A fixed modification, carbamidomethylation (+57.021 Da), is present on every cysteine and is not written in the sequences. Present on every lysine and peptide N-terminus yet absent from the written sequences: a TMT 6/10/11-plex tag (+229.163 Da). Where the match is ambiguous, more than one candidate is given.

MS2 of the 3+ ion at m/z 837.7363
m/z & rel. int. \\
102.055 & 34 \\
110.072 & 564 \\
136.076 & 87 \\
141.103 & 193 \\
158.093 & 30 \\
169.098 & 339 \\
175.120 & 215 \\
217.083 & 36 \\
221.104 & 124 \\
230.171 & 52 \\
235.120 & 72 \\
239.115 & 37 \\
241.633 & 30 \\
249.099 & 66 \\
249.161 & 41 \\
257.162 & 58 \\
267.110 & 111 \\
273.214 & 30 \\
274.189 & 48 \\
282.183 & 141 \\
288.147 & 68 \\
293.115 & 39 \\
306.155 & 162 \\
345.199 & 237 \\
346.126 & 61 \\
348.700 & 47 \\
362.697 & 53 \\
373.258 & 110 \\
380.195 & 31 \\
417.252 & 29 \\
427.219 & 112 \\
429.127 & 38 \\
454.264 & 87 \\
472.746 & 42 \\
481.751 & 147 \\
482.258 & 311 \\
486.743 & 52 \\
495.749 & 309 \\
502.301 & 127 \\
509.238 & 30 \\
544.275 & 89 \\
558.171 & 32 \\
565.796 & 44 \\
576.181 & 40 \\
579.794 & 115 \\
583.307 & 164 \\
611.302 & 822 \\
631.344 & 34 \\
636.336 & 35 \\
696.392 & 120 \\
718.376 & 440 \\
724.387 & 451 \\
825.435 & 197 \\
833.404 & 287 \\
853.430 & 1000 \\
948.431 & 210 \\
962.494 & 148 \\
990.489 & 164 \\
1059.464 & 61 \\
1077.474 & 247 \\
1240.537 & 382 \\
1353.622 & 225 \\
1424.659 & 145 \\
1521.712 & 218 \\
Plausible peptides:
1. DHEIEHPALYEDDSEEVVR (prob. 0.99)
Modified residues: only the fixed ones
Formula: C105[13C]4H164N27[15N]O40
Monoisotopic mass: 2510.1764 Da
Intensity explained: 93%
From protein: Ribosome hibernation promoting factor (hpf, B8FYZ1)
Protein positions: 103-121
Protein's organism: Desulfitobacterium hafniense
Measured neutral mass: 2510.187 Da
Fragment assignments: 102.055 is immonium E; 110.072 is immonium H; 136.076 is immonium Y; 141.103 is int. PA-CO; 158.093 is y1-NH3; 169.098 is int. PA; 175.120 is y1; 217.083 is int. SE; 230.171 is cleaved tag; 235.120 is int. HP; 239.115 is int. HE-CO; 241.633 is b2 2+; 249.099 is int. HE-H2O; 257.162 is y2-NH3; 267.110 is int. HE; 274.189 is y2; 282.183 is int. PAL; 293.115 is int. YE; 306.155 is b3 2+; 345.199 is b1; 346.126 is int. SEE; 362.697 is b4 2+; 373.258 is y3; 380.195 is int. HEI; 427.219 is b5 2+; 454.264 is a2; 482.258 is b2; 486.743 is b6-H2O 2+; 495.749 is b6 2+; 502.301 is y4; 509.238 is int. HEIE; 544.275 is b7 2+; 579.794 is b8 2+; 583.307 is a3; 611.302 is b3; 631.344 is y5; 636.336 is b9 2+; 696.392 is a4; 718.376 is y6; 724.387 is b4; 825.435 is a5; 833.404 is y7; 853.430 is b5; 948.431 is y8; 962.494 is a6; 990.489 is b6; 1059.464 is y9-H2O; 1077.474 is y9; 1240.537 is y10; 1353.622 is y11; 1424.659 is y12; 1521.712 is y13

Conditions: Derived from Desulfitobacterium hafniense DCB-2. Experimental condition: strain: DCB-2; material: cells; extract: OFF-Gel peptide fraction; fraction: 01. Protease used: trypsin. Acquired on Orbitrap Fusion Lumos with HCD.